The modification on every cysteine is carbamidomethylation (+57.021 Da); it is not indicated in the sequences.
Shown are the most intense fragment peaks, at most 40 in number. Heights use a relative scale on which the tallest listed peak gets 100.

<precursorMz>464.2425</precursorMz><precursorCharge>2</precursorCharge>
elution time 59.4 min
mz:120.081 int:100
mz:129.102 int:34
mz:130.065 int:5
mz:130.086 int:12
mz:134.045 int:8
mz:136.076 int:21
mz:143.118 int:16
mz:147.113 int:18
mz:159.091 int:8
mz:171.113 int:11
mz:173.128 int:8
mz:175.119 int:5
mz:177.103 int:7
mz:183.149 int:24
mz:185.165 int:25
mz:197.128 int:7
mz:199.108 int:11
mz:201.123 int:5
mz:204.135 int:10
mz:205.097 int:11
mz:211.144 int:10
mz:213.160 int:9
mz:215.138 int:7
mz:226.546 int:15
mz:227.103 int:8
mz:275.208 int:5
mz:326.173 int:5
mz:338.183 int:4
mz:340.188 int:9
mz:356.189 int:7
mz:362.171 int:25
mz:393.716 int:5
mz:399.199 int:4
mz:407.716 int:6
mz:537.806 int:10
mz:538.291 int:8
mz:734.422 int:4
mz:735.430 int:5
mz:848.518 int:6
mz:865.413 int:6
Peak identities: none made
Candidate: unknown
Observed mass: 926.470 Da

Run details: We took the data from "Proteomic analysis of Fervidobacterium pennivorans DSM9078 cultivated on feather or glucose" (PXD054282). Species of origin: Fervidobacterium pennivorans DSM 9078. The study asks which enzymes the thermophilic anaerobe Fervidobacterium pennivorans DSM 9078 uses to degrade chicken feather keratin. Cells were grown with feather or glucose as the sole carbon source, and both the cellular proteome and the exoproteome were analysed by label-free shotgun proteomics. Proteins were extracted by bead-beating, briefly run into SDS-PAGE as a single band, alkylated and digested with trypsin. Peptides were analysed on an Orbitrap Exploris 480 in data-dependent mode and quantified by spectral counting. Sample conditions: strain: DSM 9078; genome: CP003260. The enzyme used for digestion was trypsin. Note that the instrument was Orbitrap Exploris 480.